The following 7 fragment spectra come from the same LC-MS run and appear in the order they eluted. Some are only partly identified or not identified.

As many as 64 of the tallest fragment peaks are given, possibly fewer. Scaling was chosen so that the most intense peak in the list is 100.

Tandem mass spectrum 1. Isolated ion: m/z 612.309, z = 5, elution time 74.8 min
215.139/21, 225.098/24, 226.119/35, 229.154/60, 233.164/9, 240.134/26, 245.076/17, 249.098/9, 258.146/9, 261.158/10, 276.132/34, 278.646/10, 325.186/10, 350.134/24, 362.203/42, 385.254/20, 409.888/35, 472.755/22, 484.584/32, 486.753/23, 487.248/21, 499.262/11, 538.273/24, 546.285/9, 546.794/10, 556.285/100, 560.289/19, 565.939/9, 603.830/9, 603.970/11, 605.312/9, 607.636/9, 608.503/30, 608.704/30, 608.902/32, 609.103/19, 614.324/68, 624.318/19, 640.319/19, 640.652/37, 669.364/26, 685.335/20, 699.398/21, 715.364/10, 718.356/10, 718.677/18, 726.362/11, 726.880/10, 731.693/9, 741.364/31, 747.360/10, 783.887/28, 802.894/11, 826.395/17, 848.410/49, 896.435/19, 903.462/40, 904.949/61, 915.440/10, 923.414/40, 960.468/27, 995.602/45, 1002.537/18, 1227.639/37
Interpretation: KETAGKDELFQLEDSHPQVSFIGHTNK at M+2
Confidence: 0.99
Mods: none
Matched intensity: 68%
Bonds covered: 17 of 26
Organism: Nematostella vectensis
Observed mass: 3056.509 Da (M+2 peak)
Order not fixed by the main ion series: K1-E2, T3-G5, K6-L9, S15-H16, P17-Q18, N26-K27
Peak labels: 261.158 -> y2 +NK; 362.203 -> y3 +T; 499.262 -> y4 +H; 556.285 -> y5 +G; 278.646 -> y5^2; 669.364 -> y6 +I; 903.462 -> y8 +SF; 1002.537 -> y9 +V; 1227.639 -> y11 +PQ; 614.324 -> y11^2; 409.888 -> y11^3; 484.584 -> y13^3 +SH; 783.887 -> y14^2 +D; 848.410 -> y15^2 +E; 565.939 -> y15^3; 904.949 -> y16^2 +L; 258.146 -> b2 +KE; 487.248 -> b5 +TAG; 486.753 -> b9^2; 560.289 -> b10^2 +F; 624.318 -> b11^2 +Q; 802.894 -> b14^2 +LED; 685.335 -> b18^3; 718.356 -> b19^3 +V; 747.360 -> b20^3 +S; 538.273 -> y5-H2O; 896.435 -> y16-NH3^2; 960.468 -> y17-NH3^2; 240.134 -> b2-H2O; 608.503 -> parent-NH3^5; 225.098 -> internal SH; 226.119 -> internal PQ; 245.076 -> internal DE; 276.132 -> internal FQ; 325.186 -> internal PQV; 608.704 -> parent-NH3^5 iso1; 608.902 -> parent-NH3^5 iso2; 609.103 -> parent-NH3^5 iso3

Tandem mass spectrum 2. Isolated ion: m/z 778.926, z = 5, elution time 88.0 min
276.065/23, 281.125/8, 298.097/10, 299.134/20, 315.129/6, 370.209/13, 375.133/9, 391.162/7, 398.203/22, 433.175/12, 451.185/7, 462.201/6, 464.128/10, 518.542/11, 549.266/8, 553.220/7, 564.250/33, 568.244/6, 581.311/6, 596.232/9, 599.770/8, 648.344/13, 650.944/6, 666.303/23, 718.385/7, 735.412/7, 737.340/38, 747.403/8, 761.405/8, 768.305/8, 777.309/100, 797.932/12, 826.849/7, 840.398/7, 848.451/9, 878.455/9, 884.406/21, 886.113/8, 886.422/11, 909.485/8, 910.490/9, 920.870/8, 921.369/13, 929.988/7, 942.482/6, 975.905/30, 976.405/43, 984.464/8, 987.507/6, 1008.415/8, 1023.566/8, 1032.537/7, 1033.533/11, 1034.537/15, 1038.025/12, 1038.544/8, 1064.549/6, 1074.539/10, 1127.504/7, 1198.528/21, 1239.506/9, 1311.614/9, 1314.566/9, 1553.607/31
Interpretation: HC[Carbamidomethyl]PTGLAFNEAIGMC[Carbamidomethyl]DYPSNVPGC[Carbamidomethyl]SGSSGSGFC[Carbamidomethyl]HEK at M+3
Confidence: 0.55
Also possible: HC[Carbamidomethyl]PTGLAFNEAIGMC[Carbamidomethyl]DYPSN[Deamidated]VPGC[Carbamidomethyl]SGSSGSGFC[Carbamidomethyl]HEK at M+2 - 0.35
The extra dalton could be deamidation or an isotope peak.
Organism: Nematostella vectensis
Observed mass: 3889.594 Da (M+3 peak)
Peak labels (first sequence): 1008.415 -> y9; 1239.506 -> y12 +SGS; 1553.607 -> y15 +PGC[Carbamidomethyl]; 777.309 -> y15^2; 518.542 -> y15^3; 826.849 -> y16^2 +V; 975.905 -> y19^2 +PSN; 650.944 -> y19^3; 298.097 -> b2 +HC[Carbamidomethyl]; 553.220 -> b5 +PTG; 666.303 -> b6 +L; 737.340 -> b7 +A; 884.406 -> b8 +F; 1127.504 -> b10 +NE; 564.250 -> b10^2; 1198.528 -> b11 +A; 599.770 -> b11^2; 1311.614 -> b12 +I; 768.305 -> y15-H2O^2; 276.065 -> internal C[Carbamidomethyl]D; 281.125 -> internal PSN-H2O; 299.134 -> internal PSN; 315.129 -> internal NEA; 391.162 -> internal FNE; 398.203 -> internal PSNV; 462.201 -> internal AFNE; 464.128 -> internal GMC[Carbamidomethyl]D; 976.405 -> y19^2 iso1

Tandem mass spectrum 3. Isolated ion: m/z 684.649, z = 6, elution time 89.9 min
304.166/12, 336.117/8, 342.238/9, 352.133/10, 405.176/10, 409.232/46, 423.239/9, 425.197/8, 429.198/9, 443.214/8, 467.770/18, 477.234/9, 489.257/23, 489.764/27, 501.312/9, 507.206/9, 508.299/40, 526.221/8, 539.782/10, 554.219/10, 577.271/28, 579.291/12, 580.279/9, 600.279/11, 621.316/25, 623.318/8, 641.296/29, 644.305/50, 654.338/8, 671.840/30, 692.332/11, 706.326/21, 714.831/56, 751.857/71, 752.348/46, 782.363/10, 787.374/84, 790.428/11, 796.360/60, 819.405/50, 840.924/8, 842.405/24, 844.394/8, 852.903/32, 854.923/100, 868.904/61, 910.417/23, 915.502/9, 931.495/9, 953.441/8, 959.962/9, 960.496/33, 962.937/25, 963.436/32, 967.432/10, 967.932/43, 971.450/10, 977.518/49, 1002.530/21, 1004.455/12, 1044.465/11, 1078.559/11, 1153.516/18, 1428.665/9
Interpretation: VVDDLNQPVKC[Carbamidomethyl]DIEEEEYGMYAC[Carbamidomethyl]TYTPEKDVPHR at M+3
Confidence: 0.90
Mods: carbamidomethylation on C11 and carbamidomethylation on C23
Matched intensity: 41%
Bonds covered: 14 of 33
Organism: Nematostella vectensis
Observed mass: 4101.850 Da (M+3 peak)
Order not fixed by the main ion series: V1-D4, L5-D12, I13-E17, G19-M20, P27-K29, P32-R34
Peak labels: 409.232 -> y3 +PHR; 508.299 -> y4 +V; 623.318 -> y5 +D; 977.518 -> y8 +PEK; 489.257 -> y8^2; 1078.559 -> y9 +T; 539.782 -> y9^2; 621.316 -> y10^2 +Y; 671.840 -> y11^2 +T; 751.857 -> y12^2 +C[Carbamidomethyl]; 787.374 -> y13^2 +A; 868.904 -> y14^2 +Y; 962.937 -> y16^2 +GM; 1044.465 -> y17^2 +Y; 429.198 -> b4; 692.332 -> b12^2; 960.496 -> y8-NH3; 352.133 -> internal YGM; 443.214 -> internal VDDL; 600.279 -> internal PVKC[Carbamidomethyl]D; 963.436 -> y16^2 iso1

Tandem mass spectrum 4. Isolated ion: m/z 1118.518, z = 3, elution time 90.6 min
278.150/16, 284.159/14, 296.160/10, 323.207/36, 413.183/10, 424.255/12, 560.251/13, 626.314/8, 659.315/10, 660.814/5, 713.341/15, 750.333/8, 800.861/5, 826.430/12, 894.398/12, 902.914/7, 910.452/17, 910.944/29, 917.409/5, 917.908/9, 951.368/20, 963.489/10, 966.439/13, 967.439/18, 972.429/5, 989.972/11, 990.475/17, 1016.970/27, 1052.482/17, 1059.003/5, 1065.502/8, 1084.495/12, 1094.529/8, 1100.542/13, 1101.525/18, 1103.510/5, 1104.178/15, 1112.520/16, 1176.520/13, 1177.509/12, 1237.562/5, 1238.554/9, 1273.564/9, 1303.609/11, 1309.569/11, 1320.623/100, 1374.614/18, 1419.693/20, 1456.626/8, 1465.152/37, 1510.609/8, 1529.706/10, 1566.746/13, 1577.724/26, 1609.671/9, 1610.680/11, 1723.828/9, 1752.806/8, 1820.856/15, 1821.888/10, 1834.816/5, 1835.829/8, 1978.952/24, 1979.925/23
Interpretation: TPPKPVDEDEEHPEWFVPEMHLSNYTTK at M+1
Confidence: 0.99
Mods: none
Matched intensity: 58%
Bonds covered: 16 of 27
Organism: Nematostella vectensis
Observed mass: 3352.532 Da (M+1 peak)
Order not fixed by the main ion series: T1-P2, P5-D7, E8-E11, P13-E14, N24-K28
Peak labels: 626.314 -> y5; 713.341 -> y6 +S; 826.430 -> y7 +L; 963.489 -> y8 +H; 1094.529 -> y9 +M; 1320.623 -> y11 +PE; 660.814 -> y11^2; 1419.693 -> y12 +V; 1566.746 -> y13 +F; 1978.952 -> y16 +PEW; 989.972 -> y16^2; 1309.569 -> y21^2; 1465.152 -> y24^2 +PVD; 1577.724 -> y26^2 +PK; 296.160 -> b3 +TPP; 424.255 -> b4 +K; 1237.562 -> b11; 1374.614 -> b12 +H; 800.861 -> b14^2 +PE; 967.439 -> b16^2 +WF; 1016.970 -> b17^2 +V; 1065.502 -> b18^2 +P; 1303.609 -> y11-NH3; 1456.626 -> y24-NH3^2; 278.150 -> b3-H2O; 1112.520 -> parent-NH3^3; 323.207 -> internal PPK; 413.183 -> internal PEW; 560.251 -> internal PEWF; 659.315 -> internal PEWFV; 990.475 -> y16^2 iso1

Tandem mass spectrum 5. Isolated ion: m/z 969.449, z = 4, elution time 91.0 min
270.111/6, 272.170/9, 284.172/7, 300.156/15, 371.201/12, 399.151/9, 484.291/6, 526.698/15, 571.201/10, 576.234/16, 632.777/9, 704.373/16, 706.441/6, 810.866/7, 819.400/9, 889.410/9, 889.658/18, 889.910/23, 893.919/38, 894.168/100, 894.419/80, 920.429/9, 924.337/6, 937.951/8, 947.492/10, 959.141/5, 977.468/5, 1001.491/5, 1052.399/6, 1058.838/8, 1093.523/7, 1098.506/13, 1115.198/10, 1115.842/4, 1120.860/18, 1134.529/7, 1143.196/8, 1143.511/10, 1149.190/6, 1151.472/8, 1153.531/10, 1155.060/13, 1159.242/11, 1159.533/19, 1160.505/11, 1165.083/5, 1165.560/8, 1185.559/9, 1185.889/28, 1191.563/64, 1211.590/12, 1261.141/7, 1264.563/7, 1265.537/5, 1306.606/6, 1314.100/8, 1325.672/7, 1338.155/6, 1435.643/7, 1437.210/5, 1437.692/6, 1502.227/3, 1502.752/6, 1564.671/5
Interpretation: EGIPDGEGDESHQVIINEIFKEEDEDKDGYISHK at M+3
Confidence: 0.65
Also possible: EGIPDGEGDESHQ[Deamidated]VIINEIFKEEDEDKDGYISHK at M+2 - 0.35
The extra dalton could be deamidation or an isotope peak.
Organism: Nematostella vectensis
Observed mass: 3873.767 Da (M+3 peak)
Peak labels (first sequence): 284.172 -> y2 +HK; 371.201 -> y3 +S; 484.291 -> y4 +I; 704.373 -> y6 +GY; 819.400 -> y7 +D; 947.492 -> y8 +K; 1191.563 -> y10 +ED; 1306.606 -> y11 +D; 1435.643 -> y12 +E; 1564.671 -> y13 +E; 920.429 -> y15^2 +FK; 1098.506 -> y18^2 +NEI; 1155.060 -> y19^2 +I; 1211.590 -> y20^2 +I; 1261.141 -> y21^2 +V; 1437.210 -> y24^2 +SHQ; 1001.491 -> y25^3 +E; 1058.838 -> y27^3 +GD; 1120.860 -> y29^3 +GE; 893.919 -> y31^4 +PD; 300.156 -> b3 +EGI; 894.419 -> b24^3; 270.111 -> internal PDG; 399.151 -> internal PDGE; 571.201 -> internal PDGEGD; 894.168 -> y31^4 iso1

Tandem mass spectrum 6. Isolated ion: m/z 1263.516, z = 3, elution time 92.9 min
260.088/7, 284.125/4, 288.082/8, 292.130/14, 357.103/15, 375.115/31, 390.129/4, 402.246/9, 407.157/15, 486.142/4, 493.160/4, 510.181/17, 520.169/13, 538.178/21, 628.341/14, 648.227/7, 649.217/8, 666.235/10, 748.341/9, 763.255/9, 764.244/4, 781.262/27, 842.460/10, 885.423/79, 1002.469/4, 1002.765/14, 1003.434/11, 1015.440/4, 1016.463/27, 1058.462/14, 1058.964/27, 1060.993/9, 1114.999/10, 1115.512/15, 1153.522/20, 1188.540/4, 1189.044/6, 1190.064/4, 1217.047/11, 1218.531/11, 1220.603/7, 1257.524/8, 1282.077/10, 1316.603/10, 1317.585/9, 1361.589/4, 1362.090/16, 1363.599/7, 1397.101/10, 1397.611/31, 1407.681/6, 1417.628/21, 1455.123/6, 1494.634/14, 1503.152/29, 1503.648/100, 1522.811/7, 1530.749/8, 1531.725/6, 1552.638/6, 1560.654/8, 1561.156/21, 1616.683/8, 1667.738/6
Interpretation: SDGDYQDPDAC[Carbamidomethyl]EGFISC[Carbamidomethyl]SNHITYHMPC[Carbamidomethyl]PENLR at M+3
Confidence: 0.98
Mods: carbamidomethylation on C11, carbamidomethylation on C17 and carbamidomethylation on C27
Matched intensity: 76%
Bonds covered: 17 of 31
Organism: Nematostella vectensis
Observed mass: 3787.526 Da (M+3 peak)
Order not fixed by the main ion series: S1-G3, P8-D9, C11-E12, S16-I21, T22-Y23, P26-C27, P28-E29, N30-R32
Peak labels: 402.246 -> y3 +NLR; 628.341 -> y5 +PE; 885.423 -> y7 +PC[Carbamidomethyl]; 1016.463 -> y8 +M; 1153.522 -> y9 +H; 1417.628 -> y11 +TY; 1058.462 -> y17^2; 1114.999 -> y18^2 +I; 1188.540 -> y19^2 +F; 1217.047 -> y20^2 +G; 1361.589 -> y22^2 +C[Carbamidomethyl]E; 1397.101 -> y23^2 +A; 1503.152 -> y25^2 +PD; 1560.654 -> y26^2 +D; 260.088 -> b3 +SDG; 375.115 -> b4 +D; 538.178 -> b5 +Y; 666.235 -> b6 +Q; 781.262 -> b7 +D; 1494.634 -> y25-NH3^2; 357.103 -> b4-H2O; 520.169 -> b5-H2O; 648.227 -> b6-H2O; 763.255 -> b7-H2O; 764.244 -> b7-NH3; 510.181 -> a5; 284.125 -> internal PDA; 288.082 -> internal DGD; 292.130 -> internal YQ; 407.157 -> internal DYQ; 1058.964 -> y17^2 iso1; 1189.044 -> y19^2 iso1; 1362.090 -> y22^2 iso1; 1397.611 -> y23^2 iso1; 1503.648 -> y25^2 iso1; 1561.156 -> y26^2 iso1

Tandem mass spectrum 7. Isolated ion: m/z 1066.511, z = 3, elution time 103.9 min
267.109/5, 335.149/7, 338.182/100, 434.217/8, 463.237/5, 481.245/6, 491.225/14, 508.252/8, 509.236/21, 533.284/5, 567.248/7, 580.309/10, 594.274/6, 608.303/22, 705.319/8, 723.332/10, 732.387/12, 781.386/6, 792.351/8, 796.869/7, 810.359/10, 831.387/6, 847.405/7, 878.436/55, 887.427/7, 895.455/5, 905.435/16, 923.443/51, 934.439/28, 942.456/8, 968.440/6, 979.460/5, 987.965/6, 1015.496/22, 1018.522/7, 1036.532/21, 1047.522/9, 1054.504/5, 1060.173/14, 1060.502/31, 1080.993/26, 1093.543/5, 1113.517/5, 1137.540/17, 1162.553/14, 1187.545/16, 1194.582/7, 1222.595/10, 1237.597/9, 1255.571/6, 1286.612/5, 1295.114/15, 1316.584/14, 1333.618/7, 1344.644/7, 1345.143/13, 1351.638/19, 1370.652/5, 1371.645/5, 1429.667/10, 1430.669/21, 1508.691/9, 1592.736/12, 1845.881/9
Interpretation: ELEHVDSLLGEEPGVYLEGDHPTINDYR at M+1
Confidence: 0.99
Mods: none
Matched intensity: 81%
Bonds covered: 19 of 27
Organism: Nematostella vectensis
Observed mass: 3196.511 Da (M+1 peak)
Order not fixed by the main ion series: E1-E3, P13-V15, G19-D20, T23-I24, N25-D26, Y27-R28
Peak labels: 338.182 -> y2 +YR; 567.248 -> y4 +ND; 781.386 -> y6 +TI; 878.436 -> y7 +P; 1015.496 -> y8 +H; 508.252 -> y8^2; 1187.545 -> y10 +GD; 594.274 -> y10^2; 1316.584 -> y11 +E; 1429.667 -> y12 +L; 1592.736 -> y13 +Y; 796.869 -> y13^2; 1845.881 -> y16 +PGV; 987.965 -> y17^2 +E; 1080.993 -> y19^2 +GE; 1137.540 -> y20^2 +L; 1237.597 -> y22^2 +SL; 1295.114 -> y23^2 +D; 1344.644 -> y24^2 +V; 942.456 -> y25^3 +H; 509.236 -> b4; 608.303 -> b5 +V; 723.332 -> b6 +D; 810.359 -> b7 +S; 923.443 -> b8 +L; 1036.532 -> b9 +L; 1093.543 -> b10 +G; 1222.595 -> b11 +E; 1351.638 -> b12 +E; 979.460 -> y17-NH3^2; 491.225 -> b4-H2O; 705.319 -> b6-H2O; 792.351 -> b7-H2O; 905.435 -> b8-H2O; 1018.522 -> b9-H2O; 1333.618 -> b12-H2O; 1430.669 -> b13-H2O; 580.309 -> a5; 895.455 -> a8; 1060.173 -> parent-H2O^3; 1060.502 -> parent-NH3^3; 267.109 -> internal EH; 1345.143 -> y24^2 iso1

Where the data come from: The sample analysed here came from Nematostella vectensis. Digested with trypsin. Mass spectrometer: Q Exactive. Fragmentation method: HCD.